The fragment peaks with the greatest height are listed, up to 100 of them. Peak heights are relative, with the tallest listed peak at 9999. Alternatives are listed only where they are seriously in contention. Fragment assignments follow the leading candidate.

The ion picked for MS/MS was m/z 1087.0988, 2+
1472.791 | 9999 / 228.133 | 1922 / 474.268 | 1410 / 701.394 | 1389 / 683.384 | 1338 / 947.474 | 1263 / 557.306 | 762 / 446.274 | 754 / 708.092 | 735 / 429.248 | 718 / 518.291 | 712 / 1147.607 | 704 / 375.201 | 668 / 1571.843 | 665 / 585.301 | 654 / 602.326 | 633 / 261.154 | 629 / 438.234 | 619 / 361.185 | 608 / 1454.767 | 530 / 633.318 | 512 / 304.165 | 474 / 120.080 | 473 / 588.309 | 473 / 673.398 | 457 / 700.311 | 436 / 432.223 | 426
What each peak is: y3 (261.154), y6 (518.291), y7 (633.318), y10 (947.474), y15 (1472.791), y16 (1571.843), b3 (228.133), b4 (375.201), b5 (474.268), b6 (602.326), b7 (701.394), y15-H2O (1454.767), b6-NH3 (585.301), b7-H2O (683.384), a5 (446.274), a7 (673.398), internal GFV (304.165), internal GFVQ (432.223), immonium F (120.080)
Candidates:
1. GIGFVQVPTTLLSQVDASVGGK: very likely, 90%
Modified residues: none; Precursor mass error: +1.8 ppm; Bond coverage: 9 of 21; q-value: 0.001; Neutral mass: 2172.183 Da; Order taken from the database: G1-G3, P8-L12, S13-V15, A17-V19, G20-K22

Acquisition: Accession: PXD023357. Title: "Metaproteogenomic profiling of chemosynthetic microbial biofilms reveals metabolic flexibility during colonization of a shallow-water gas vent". Sample details: organism: microbial mat metagenome (Epsilon- and Gammaproteobacteria); material: filamentous microbial biofilm; setting: shallow-water marine gas vent, about 3 m depth; extract: total protein, Laemmli buffer and urea, in-gel trypsin digest; method: label-free nanoLC-MS/MS, C18, Q Exactive HF, data-dependent acquisition. The digesting enzyme was trypsin.